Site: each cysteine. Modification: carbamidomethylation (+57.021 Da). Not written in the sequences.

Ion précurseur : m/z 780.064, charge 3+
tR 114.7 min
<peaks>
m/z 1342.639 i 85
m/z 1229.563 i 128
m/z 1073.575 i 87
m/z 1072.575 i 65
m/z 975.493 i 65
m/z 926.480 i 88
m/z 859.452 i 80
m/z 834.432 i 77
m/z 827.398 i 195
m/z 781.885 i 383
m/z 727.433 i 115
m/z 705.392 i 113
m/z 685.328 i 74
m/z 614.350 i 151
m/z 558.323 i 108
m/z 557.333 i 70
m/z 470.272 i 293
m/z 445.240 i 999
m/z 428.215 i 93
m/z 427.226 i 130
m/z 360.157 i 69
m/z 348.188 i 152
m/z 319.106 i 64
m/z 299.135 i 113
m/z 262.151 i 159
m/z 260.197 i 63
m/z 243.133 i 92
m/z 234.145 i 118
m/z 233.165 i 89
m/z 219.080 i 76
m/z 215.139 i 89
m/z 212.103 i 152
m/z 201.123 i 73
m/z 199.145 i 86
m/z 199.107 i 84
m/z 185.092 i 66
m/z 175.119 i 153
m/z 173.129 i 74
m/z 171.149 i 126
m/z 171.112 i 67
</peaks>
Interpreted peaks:
- y4, 445.240
- int. PN, 212.103
- y3, 348.188
- b6, 614.350
- y2, 234.145
- b7, 727.433
- int. PNS, 299.135
- y6, 705.392
- y5, 558.323
- y4-17, 428.215
- int. LE, 243.133
- int. LE-28, 215.139
- b10, 1073.575
- y7, 834.432
- int. SL-28, 173.129
- int. SL, 201.123
- b5, 557.333
- int. LG, 171.112
- int. SCA, 319.106
Leading candidate: KLDSLGLCSVSCALEFIPNSK (confidence 0.99)
Elemental formula: C101H168N26O33S2
Monoisotopic mass: 2337.1709 Da
Share of listed intensity explained: 52%
Protein match: Translational activator of cytochrome c oxidase 1 (TACO1, Q9BSH4)
Residues: 245-265
Taxon: Homo sapiens
Stretches of unproven order: K1-L5, C8-V10, S11-L14, S20-K21

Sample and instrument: The sample derives from Homo sapiens. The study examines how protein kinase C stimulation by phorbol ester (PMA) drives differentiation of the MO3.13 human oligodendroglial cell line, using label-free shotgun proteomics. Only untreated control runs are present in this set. Proteolytic enzyme: trypsin. MS instrument: Q Exactive | fragmentation: HCD.